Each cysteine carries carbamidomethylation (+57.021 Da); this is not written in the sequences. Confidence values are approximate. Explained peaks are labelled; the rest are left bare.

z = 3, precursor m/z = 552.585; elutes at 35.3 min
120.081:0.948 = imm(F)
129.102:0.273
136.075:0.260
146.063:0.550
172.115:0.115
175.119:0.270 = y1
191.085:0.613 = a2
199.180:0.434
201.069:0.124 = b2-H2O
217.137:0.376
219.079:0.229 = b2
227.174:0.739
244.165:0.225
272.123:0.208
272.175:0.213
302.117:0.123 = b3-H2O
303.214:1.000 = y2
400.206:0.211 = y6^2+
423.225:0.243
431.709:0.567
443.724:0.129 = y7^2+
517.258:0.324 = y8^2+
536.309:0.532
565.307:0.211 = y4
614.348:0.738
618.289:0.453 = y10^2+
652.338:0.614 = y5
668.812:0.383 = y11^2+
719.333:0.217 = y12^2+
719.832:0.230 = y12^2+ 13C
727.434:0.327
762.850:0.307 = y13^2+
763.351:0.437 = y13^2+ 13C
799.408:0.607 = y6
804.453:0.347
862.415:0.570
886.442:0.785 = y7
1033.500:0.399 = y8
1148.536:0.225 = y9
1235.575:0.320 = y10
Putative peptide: MSTTSDFSFSFDKR
Estimated probability: 99%
Modifications: none
Monoisotopic mass: 1654.7297 Da
Matched intensity: 58%
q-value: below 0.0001
Protein: Neuropeptide (NEZAVI_LOCUS13252, A0A9P0MWE5)
Organism: Nezara viridula
Order not fixed by the main ion series: F11-D12

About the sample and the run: organism=Nezara viridula. Sample conditions: material: salivary glands; sex and stage: mature female; extract: soluble protein extract, trypsin digest. Enzymatic digestion was performed using trypsin. The mass spectrometer used for acquisition was Q Exactive Plus.